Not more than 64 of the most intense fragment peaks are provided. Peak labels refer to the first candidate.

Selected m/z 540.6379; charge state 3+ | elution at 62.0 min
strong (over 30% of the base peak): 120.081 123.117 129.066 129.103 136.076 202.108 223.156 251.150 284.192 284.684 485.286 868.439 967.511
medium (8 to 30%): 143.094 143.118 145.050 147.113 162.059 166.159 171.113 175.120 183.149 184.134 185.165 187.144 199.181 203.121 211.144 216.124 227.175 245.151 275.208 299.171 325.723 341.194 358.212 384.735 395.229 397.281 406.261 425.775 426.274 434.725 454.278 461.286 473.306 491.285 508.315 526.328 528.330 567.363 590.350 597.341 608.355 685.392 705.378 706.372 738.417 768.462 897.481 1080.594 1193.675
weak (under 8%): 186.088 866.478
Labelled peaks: y1 +K at 147.113, y2 +K at 275.208, y4 +TD at 491.285, y5 +V at 590.350, y6 +D at 705.378, y7 +Y at 868.439, y7^2+ at 434.725, y8 +V at 967.511, y9 +L at 1080.594, y10 +L at 1193.675, y10^2+ at 597.341, b2 +GA at 129.066, y1-H2O at 129.103, internal QGI at 299.171, internal GILL at 397.281, imm Y at 136.076
Match: GAQGILLVYDVTDKK (near certain)
Elemental formula: C73H122N18O23
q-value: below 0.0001
Protein: Rab8A, RAB family GTPase (Rab8A, D7G0A4)
Residues: 83-97
Organism: Ectocarpus siliculosus
Apparently also in the isolation window: HIPLFISDQIIGHK, 3+, precursor 539.98. Ions: b2 at 251.150, y3 at 341.194, y4 at 454.278, b4 at 461.286, y5 at 567.363, b5 at 608.355, y8 at 897.481

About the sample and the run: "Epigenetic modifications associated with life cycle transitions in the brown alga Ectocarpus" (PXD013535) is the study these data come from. Sample: Ectocarpus siliculosus. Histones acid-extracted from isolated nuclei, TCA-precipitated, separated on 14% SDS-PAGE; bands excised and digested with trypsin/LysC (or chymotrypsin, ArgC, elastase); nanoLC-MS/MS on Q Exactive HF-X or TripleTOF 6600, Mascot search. Enzymatic digestion was performed using trypsin. Instrument: Q Exactive HF-X, HCD.